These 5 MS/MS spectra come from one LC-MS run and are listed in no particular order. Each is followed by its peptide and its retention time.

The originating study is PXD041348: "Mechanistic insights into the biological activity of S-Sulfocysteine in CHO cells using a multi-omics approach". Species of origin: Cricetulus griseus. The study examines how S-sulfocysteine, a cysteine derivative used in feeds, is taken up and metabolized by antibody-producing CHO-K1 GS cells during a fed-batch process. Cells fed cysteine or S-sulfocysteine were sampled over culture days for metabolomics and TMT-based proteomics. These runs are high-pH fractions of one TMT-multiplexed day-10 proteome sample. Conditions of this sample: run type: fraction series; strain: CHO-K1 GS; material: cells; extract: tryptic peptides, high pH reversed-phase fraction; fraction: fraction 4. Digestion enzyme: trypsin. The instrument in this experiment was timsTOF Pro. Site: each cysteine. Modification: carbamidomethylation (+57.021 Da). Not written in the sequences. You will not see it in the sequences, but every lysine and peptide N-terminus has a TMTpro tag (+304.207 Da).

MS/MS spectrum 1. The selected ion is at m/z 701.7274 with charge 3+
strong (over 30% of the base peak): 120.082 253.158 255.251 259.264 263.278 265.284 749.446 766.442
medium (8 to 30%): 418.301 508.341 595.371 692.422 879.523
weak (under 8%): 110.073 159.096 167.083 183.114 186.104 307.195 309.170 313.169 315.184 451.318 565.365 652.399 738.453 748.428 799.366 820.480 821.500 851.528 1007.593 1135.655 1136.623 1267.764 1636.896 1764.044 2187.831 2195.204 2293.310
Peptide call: LFSNLQEFAGPSGK
Estimated confidence: near certain, 99%
Lower-ranked matches: none in contention
Fragment annotation: y1 451.318 | y2 508.341 | y3 595.371 | y4 692.422 | y5 749.446 | y6 820.480 | b1 418.301 | b2 565.365 | b3 652.399 | b4 766.442 | b5 879.523 | b6 1007.593 | b7 1136.623 | b4-H2O 748.428 | a5 851.528 | imm F 120.082
tR = 140.1 min

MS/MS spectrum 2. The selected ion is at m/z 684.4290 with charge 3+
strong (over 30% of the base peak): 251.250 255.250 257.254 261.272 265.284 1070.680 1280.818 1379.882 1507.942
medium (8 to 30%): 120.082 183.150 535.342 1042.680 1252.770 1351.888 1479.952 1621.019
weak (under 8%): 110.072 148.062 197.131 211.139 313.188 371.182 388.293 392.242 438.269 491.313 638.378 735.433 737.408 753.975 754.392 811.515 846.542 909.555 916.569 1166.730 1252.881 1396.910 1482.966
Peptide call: SVFKPIVQIAVIE
Estimated confidence: near certain, 99%
Lower-ranked matches: none in contention
Fragment annotation: y1 148.062 | b1 392.242 | b2 491.313 | b3 638.378 | b4 1070.680 | b6 1280.818 | b7 1379.882 | b8 1507.942 | b9 1621.019 | b10(2+) 846.542 | a4 1042.680 | a7 1351.888 | a8 1479.952 | int(QIA) 313.188 | int(PIVQ) 438.269 | imm F 120.082
tR = 160.4 min

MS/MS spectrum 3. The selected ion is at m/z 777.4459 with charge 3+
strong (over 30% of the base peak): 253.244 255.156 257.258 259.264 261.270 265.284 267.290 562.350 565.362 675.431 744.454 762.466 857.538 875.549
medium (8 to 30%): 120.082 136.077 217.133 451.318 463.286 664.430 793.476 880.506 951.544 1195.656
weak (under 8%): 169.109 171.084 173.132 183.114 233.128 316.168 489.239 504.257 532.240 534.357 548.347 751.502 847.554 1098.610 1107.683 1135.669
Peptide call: ASVISLPYPFASEVNK
Estimated confidence: near certain, 99%
Lower-ranked matches: none in contention
Fragment annotation: y1 451.318 | y2 565.362 | y3 664.430 | y4 793.476 | y5 880.506 | y6 951.544 | y7 1098.610 | y8 1195.656 | b2 463.286 | b3 562.350 | b4 675.431 | b5 762.466 | b6 875.549 | b8 1135.669 | b5-H2O 744.454 | b6-H2O 857.538 | a3 534.357 | a6 847.554 | int(PFASE) 532.240 | imm F 120.082 | imm Y 136.077
tR = 151.5 min

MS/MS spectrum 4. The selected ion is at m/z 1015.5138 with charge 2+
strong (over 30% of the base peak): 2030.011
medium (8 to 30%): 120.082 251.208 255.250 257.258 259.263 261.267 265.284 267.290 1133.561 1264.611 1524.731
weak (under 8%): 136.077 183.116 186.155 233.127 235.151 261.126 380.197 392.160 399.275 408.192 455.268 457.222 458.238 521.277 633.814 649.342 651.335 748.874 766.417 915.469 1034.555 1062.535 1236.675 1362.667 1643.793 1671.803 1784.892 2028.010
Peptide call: HNIMDFAMPYFIQV
Estimated confidence: near certain, 99%
Lower-ranked matches: none in contention
Fragment annotation: y6 766.417 | b5 915.469 | b6 1062.535 | b7 1133.561 | b8 1264.611 | b10 1524.731 | b11 1671.803 | b12 1784.892 | precursor 2030.011 | int(PYF) 408.192 | int(PYFI) 521.277 | imm F 120.082 | imm Y 136.077
tR = 170.9 min

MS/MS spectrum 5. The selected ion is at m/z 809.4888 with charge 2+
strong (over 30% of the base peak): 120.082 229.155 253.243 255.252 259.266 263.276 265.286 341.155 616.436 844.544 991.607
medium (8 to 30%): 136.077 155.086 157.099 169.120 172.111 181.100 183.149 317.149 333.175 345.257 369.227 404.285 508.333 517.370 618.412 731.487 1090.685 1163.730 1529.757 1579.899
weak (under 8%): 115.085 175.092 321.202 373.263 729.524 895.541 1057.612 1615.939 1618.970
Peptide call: VLVLDFVTPTPL
Estimated confidence: near certain, 99%
Lower-ranked matches: none in contention
Fragment annotation: y2 229.155 | b1 404.285 | b2 517.370 | b3 616.436 | b4 729.524 | b5 844.544 | b6 991.607 | b7 1090.685 | imm F 120.082
tR = 175.4 min